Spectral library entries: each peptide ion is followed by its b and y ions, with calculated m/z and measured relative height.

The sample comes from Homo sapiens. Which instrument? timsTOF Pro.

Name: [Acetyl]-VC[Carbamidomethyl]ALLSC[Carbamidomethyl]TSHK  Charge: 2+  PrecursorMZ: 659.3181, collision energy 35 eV
302.117	60	b(2)+
371.204	21	y(3)+
373.154	89	b(3)+
472.251	27	y(4)+
486.238	27	b(4)+
599.322	76	b(5)+
632.282	27	y(5)+
686.354	65	b(6)+
719.314	38	y(6)+
832.398	100	y(7)+
945.482	55	y(8)+
1016.519	35	y(9)+
1176.550	43	y(10)+

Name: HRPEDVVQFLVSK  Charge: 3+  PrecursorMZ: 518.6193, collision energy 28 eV
234.145	48	y(2)+
294.167	9	b(2)+
318.148	48	b(5)++
333.213	63	y(3)+
361.216	41	y(6)++
367.683	24	b(6)++
417.217	37	b(7)++
446.297	52	y(4)+
460.284	22	y(8)++
481.246	53	b(8)++
520.263	19	b(4)+
554.780	66	b(9)++
593.366	60	y(5)+
611.322	18	b(10)++
635.290	100	b(5)+
704.373	26	b(12)++
708.896	38	y(12)++
721.424	32	y(6)+
734.358	43	b(6)+
820.493	38	y(7)+
833.426	41	b(7)+
919.561	5	y(8)+
961.485	36	b(8)+
1034.588	4	y(9)+
1108.553	20	b(9)+
1163.631	20	y(10)+
1221.637	27	b(10)+

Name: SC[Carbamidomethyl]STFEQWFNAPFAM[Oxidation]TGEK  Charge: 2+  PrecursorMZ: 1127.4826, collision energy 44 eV
248.070	68	b(2)+
333.177	46	y(3)+
335.102	33	b(3)+
434.225	79	y(4)+
436.150	63	b(4)+
581.260	76	y(5)+
583.218	51	b(5)+
652.297	54	y(6)+
712.261	51	b(6)+
799.365	17	y(7)+
840.319	49	b(7)+
896.418	100	y(8)+
967.455	26	y(9)+
1026.399	28	b(8)+
1081.498	35	y(10)+
1173.467	41	b(9)+
1228.567	30	y(11)+
1287.510	43	b(10)+
1358.547	20	b(11)+
1414.646	42	y(12)+
1542.705	11	y(13)+

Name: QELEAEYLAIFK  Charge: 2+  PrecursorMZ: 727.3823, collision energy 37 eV
258.108	100	b(2)+
294.181	48	y(2)+
371.193	62	b(3)+
407.265	31	y(3)+
478.302	51	y(4)+
500.235	52	b(4)+
591.386	63	y(5)+
700.315	24	b(6)+
754.450	40	y(6)+
883.492	45	y(7)+
954.529	65	y(8)+
1083.572	54	y(9)+
1196.656	54	y(10)+
1307.652	26	b(11)+
1325.699	22	y(11)+

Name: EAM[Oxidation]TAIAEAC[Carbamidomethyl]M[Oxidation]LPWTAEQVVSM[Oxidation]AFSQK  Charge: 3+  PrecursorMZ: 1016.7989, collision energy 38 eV
348.122	69	b(3)+
362.203	72	y(3)+
509.272	47	y(4)+
520.207	36	b(5)+
580.309	29	y(5)+
633.291	32	b(6)+
635.311	100	y(11)++
670.829	71	y(12)++
704.328	19	b(7)+
721.353	76	y(13)++
727.344	17	y(6)+
814.376	38	y(7)+
814.393	33	y(14)++
833.371	18	b(8)+
862.919	46	y(15)++
904.408	8	b(9)+
913.445	42	y(8)+
919.461	77	y(16)++
1012.513	38	y(9)+
1072.994	38	y(18)++
1108.513	18	y(19)++
1140.572	8	y(10)+
1208.553	41	y(21)++
1265.095	62	y(22)++
1324.558	22	b(12)+
1340.651	32	y(12)+

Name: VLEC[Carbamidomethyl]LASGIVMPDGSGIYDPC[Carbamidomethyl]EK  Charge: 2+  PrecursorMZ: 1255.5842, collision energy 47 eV
502.233	27	b(4)+
533.239	72	y(4)+
615.317	49	b(5)+
648.266	37	y(5)+
686.354	100	b(6)+
773.386	55	b(7)+
811.329	60	y(6)+
830.408	51	b(8)+
943.492	59	b(9)+
1042.560	54	b(10)+
1125.488	66	y(10)+
1173.601	65	b(11)+
1337.568	52	y(12)+
1468.608	74	y(13)+
1567.677	72	y(14)+

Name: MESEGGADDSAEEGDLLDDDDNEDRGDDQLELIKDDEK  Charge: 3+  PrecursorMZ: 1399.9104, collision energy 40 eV
276.155	100	y(2)+
634.304	33	y(5)+
662.245	37	b(7)+
777.272	59	b(8)+
837.421	72	y(14)++
892.299	41	b(9)+
1050.368	12	b(11)+
1359.615	83	y(23)++

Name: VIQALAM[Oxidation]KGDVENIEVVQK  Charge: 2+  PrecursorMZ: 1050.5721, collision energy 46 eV
275.171	23	y(2)+
341.218	62	b(3)+
374.240	62	y(3)+
412.255	79	b(4)+
473.308	82	y(4)+
525.340	100	b(5)+
596.377	92	b(6)+
602.351	25	y(5)+
715.435	22	y(6)+
743.412	58	b(7)+
829.478	54	y(7)+
871.507	67	b(8)+
928.528	61	b(9)+
958.520	21	y(8)+
1043.555	45	b(10)+
1057.589	23	y(9)+
1172.616	11	y(10)+
1229.637	33	y(11)+
1271.666	55	b(12)+
1357.732	27	y(12)+
1385.709	49	b(13)+

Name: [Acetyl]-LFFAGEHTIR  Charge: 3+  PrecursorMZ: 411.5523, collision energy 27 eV
263.658	90	y(4)++
288.203	57	y(2)+
303.170	56	b(2)+
356.690	93	y(6)++
389.251	100	y(3)+
392.209	89	y(7)++
526.310	23	y(4)+
655.352	26	y(5)+
712.374	80	y(6)+
783.411	74	y(7)+
930.479	80	y(8)+

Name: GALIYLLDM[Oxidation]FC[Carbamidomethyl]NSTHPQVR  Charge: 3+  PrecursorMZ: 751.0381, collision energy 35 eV
242.150	100	b(3)+
355.234	60	b(4)+
499.299	74	y(4)+
518.297	19	b(5)+
623.293	70	y(10)++
631.381	28	b(6)+
696.811	41	y(11)++
744.465	58	b(7)+
810.867	60	y(13)++
824.437	44	y(7)+
859.492	43	b(8)+
948.940	45	y(15)++